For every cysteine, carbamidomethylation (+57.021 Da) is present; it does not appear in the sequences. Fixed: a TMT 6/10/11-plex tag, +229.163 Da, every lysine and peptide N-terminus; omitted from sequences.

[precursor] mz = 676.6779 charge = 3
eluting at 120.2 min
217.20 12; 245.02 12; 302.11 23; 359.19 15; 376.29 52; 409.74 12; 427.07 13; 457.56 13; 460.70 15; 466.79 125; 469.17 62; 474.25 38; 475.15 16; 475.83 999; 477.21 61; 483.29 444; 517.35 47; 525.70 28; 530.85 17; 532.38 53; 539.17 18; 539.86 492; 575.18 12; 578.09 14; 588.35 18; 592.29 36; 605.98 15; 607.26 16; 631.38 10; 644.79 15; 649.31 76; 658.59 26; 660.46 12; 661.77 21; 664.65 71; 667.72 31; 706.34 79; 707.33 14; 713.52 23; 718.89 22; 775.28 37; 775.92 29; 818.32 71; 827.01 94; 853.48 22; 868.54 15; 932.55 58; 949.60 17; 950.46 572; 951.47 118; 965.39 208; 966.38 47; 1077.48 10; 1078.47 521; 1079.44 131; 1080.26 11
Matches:
1) M(ox)DDPNFIPFGGDTK (secure, 99%)
Modifications: oxidation on M1 | Theoretical neutral mass: 2027.0076 Da | Mass error: +2.1 ppm | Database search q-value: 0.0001 | Source protein: Transforming acidic coiled-coil-containing protein 3 (TACC3, Q9Y6A5) | Taxon: Homo sapiens | Order taken from the database: M1-N5
Marked peaks: {"y1": 376.29, "y7-H2O++": 466.79, "b2-H2O": 474.25, "b2-H2O isotope": 475.15, "y7++": 475.83, "y2": 477.21, "b6++": 483.29, "y8++": 532.38, "b7++": 539.86, "y3": 592.29, "y4": 649.31, "b9++": 661.77, "y5": 706.34, "y5 isotope": 707.33, "b11++": 718.89, "b5": 818.32, "b13++": 827.01, "y6": 853.48, "y7-H2O": 932.55, "y7": 950.46, "y7 isotope": 951.47, "b6": 965.39, "b6 isotope": 966.38, "b7": 1078.47, "b7 isotope": 1079.44}

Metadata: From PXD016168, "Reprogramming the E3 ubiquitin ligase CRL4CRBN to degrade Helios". The specimen is from Homo sapiens. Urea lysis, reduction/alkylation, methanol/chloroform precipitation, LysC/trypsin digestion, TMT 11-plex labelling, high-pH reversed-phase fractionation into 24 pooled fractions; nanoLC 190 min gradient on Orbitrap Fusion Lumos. Conditions of this sample: run type: fraction series; strain: Jurkat; material: cells; health: T-cell acute lymphoblastic leukemia cell line; time: 4 hours; tmt channels: vehicle (DMSO) x3, ALV1 1 µM, ALV2 1 µM; fraction: 6. Proteins were subjected to digestion with trypsin. Peptides were fragmented with CID and the spectra were recorded on Orbitrap Fusion Lumos. Expect fragment mass errors of up to 0.5 m/z.